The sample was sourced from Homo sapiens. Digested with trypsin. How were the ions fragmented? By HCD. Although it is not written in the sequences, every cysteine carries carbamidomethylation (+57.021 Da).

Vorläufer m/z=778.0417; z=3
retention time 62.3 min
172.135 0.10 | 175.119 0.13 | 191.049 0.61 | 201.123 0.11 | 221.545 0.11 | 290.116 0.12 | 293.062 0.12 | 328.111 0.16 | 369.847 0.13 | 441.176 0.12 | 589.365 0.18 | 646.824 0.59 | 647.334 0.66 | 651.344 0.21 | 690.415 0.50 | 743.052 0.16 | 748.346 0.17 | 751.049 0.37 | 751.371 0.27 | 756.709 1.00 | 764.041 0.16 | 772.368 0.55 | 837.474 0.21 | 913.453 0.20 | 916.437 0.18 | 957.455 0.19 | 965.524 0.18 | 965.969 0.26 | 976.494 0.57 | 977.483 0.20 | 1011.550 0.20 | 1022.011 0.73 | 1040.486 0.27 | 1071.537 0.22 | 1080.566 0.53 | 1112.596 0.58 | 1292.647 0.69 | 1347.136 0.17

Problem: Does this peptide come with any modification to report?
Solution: Yes, report carbamylation on the N-terminus and oxidation on M1.

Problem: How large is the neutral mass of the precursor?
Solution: The value is 2331.103 Da, the product of (m/z − 1.00728) and 3.

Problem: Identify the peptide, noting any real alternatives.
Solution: [+43.0058]-M[+15.9949]VLSRPCHPDDQFTTSILR (99%)

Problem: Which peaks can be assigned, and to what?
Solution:
756.709  precursor-CH4SO+++
1022.011  y(17)++
1292.647  y(11)
191.049  b(1)
646.824  y(11)++
772.368  precursor-NH3+++
1080.566  y(9)
690.415  y(6)
1040.486  b(8)
1071.537  y(18)++
837.474  y(7)
913.453  y(15)-NH3++
589.365  y(5)
965.524  y(8)
328.111  int PDD
175.119  y(1)
290.116  b(2)
201.123  int LS